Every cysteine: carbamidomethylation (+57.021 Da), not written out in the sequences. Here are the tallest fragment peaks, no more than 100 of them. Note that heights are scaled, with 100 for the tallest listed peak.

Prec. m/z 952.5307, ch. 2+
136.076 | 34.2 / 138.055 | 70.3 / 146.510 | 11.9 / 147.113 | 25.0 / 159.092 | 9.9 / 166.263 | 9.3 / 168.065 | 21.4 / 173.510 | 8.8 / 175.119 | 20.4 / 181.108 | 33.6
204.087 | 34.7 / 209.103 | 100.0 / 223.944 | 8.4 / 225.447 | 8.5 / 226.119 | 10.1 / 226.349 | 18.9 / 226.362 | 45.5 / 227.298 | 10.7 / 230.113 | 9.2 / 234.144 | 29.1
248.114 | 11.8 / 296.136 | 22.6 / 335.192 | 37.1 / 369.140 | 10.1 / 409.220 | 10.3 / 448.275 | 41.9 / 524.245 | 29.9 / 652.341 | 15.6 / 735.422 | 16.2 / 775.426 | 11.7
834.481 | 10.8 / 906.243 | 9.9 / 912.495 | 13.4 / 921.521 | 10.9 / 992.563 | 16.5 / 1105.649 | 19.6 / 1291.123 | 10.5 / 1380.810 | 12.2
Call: HASLDKFLASVSTVLTSK
Certainty: 0.99
PTMs: none
Elemental formula: C85H142N22O27
Intensity explained: 54%
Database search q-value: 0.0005
Source protein: Hemoglobin subunit alpha (HBA1, P69905)
Protein positions: 123-140
Species: Homo sapiens
Observed mass: 1903.047 Da
Marked peaks: y1 147.113, y2 234.144, y3 335.192, y4 448.275, y7 735.422, y8 834.481, y9 921.521, y10 992.563, y11 1105.649, y13 1380.810, b2 209.103, b3 296.136, b4 409.220, b5 524.245, b6 652.341, b8 912.495, a2 181.108

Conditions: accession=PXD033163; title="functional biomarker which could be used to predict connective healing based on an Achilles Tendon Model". Sampled organism(s): Homo sapiens. The sample: material: Achilles tendon biopsy; clinical group: acute Achilles tendon rupture; method: C18 nanoLC, Q Exactive HF, data-dependent HCD. Proteolytic enzyme: trypsin. Fragmentation by HCD.